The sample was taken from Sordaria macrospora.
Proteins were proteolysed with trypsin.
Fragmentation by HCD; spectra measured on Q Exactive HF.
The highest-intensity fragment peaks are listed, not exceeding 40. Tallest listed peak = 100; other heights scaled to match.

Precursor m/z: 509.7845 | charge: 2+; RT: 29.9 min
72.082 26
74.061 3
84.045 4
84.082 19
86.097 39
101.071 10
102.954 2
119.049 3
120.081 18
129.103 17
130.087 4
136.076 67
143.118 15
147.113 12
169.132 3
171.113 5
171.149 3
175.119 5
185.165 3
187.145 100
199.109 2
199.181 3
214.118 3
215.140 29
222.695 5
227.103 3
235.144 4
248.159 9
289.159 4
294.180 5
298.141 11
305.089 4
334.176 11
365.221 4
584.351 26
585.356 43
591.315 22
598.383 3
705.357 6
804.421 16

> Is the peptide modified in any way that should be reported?
No modification to report.

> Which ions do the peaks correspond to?
- 147.113: y1
- 294.180: y2
- 365.221: y3
- 591.315: y5
- 705.357: y6
- 804.421: y7
- 215.140: b2
- 129.103: y1-H2O
- 130.087: y1-NH3
- 74.061: a1
- 187.145: a2
- 199.109: PE-CO internal
- 214.118: VN internal
- 227.103: PE internal
- 298.141: PEA internal
- 72.082: imm(V)
- 84.045: imm(E-H2O)
- 84.082: imm(K-NH3)
- 86.097: imm(L/I)
- 120.081: imm(F)

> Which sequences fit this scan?
* TLVNPEAFK, probability 99%

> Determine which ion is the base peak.
The peak at m/z 187.145 comes from a2, that is, the first 2 residues (TL), charge 1+, minus CO.